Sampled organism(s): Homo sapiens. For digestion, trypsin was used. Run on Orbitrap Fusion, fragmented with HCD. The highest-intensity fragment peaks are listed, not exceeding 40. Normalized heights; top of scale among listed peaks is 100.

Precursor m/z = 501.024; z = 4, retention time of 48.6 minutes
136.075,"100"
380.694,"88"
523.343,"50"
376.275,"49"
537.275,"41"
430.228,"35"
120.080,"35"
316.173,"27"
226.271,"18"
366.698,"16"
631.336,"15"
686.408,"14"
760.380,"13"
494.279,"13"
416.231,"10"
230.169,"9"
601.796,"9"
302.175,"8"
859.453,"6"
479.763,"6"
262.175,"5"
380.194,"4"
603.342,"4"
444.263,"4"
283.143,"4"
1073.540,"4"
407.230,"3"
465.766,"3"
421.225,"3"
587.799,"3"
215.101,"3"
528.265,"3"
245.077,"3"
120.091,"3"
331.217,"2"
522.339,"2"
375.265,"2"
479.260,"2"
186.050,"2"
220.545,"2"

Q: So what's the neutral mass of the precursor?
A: 2000.067 Da; that is (m/z − 1.00728) times 4.

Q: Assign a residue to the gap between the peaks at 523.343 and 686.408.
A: gap=163.065; residue=tyrosine (Y); residue mass=163.063

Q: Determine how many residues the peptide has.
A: 12 residues.

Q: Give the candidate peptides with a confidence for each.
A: [TMT6plex]-TYHEVVDEIYFK[TMT6plex], probability 0.99

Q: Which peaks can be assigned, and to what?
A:
y1	376.28
y2	523.34
y2(2+)	262.18
y3	686.41
b1	331.22
b2	494.28
b3	631.34
b3(2+)	316.17
b4	760.38
b4(2+)	380.69
b5	859.45
b5(2+)	430.23
b6(2+)	479.76
b7	1073.54
b7(2+)	537.28
b8(2+)	601.80
b5-H2O(2+)	421.23
b7-H2O(2+)	528.27
a3	603.34
internal-VD	215.10
internal-DE	245.08
F immonium	120.08
Y immonium	136.08
cleaved tag	230.17